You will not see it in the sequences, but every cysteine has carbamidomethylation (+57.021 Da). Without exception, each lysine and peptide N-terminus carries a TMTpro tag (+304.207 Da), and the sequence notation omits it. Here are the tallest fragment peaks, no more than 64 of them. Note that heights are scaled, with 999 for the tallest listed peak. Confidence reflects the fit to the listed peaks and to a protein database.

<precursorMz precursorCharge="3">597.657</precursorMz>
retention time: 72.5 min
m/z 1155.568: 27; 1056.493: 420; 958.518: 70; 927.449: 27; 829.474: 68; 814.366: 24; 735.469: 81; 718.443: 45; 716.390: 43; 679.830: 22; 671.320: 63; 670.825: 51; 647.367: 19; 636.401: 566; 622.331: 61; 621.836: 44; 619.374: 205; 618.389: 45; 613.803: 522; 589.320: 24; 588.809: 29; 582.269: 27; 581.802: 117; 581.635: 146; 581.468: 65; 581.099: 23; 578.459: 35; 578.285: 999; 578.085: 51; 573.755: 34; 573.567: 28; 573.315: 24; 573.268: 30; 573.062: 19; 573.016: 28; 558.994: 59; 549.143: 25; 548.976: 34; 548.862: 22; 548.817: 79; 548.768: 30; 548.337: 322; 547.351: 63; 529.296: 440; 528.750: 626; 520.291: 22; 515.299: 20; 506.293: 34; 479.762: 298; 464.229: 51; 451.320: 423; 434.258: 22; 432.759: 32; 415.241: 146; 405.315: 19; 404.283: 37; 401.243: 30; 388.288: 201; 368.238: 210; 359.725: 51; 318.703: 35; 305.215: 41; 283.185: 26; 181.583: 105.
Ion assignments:
| m/z | ion |
|---|---|
| 451.320 | y1 +K |
| 283.185 | y2(2+) +N |
| 636.401 | y3 +A |
| 318.703 | y3(2+) |
| 735.469 | y4 +V |
| 368.238 | y4(2+) |
| 432.759 | y5(2+) +E |
| 404.283 | b1 +V |
| 647.367 | b4 +EGG |
| 814.366 | b5 +S(ph) |
| 927.449 | b6 +L |
| 1056.493 | b7 +E |
| 1155.568 | b8 +V |
| 547.351 | y2-18 |
| 548.337 | y2-17 |
| 618.389 | y3-18 |
| 619.374 | y3-17 |
| 718.443 | y4-17 |
| 359.725 | y4-17(2+) |
| 716.390 | b5-98 |
| 829.474 | b6-98 |
| 958.518 | b7-98 |
| 305.215 | intact tag |
Peptide call: VEGGS(ph)LEVANK 99%
PTMs: phosphorylation on S5 | Formula: C62[13C]14H130N15[15N]4O27P | Bond coverage: 8 of 10 | Species: Plasmodium falciparum | Neutral mass: 1789.949 Da | Order not fixed by the main ion series: E2-G4

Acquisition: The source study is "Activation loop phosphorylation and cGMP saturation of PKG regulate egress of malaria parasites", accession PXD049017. In terms of species, the sample is from Plasmodium falciparum 3D7. Conditions of this sample: strain: 3D7; material: schizonts; treatment: compound 2 for 2 h then washout for 15 min; extract: phosphopeptides (SMOAC TiO2 and Fe-NTA), high pH reversed-phase fraction; tmt mix: PKG-GFP control, pkg T695A and pkg T695E lines (rapamycin treated), 3 biological x 2 technical replicates; fraction: 4. Protease for the digest: trypsin. The peptide ions were fragmented by CID; the mass spectrometer was Orbitrap Eclipse.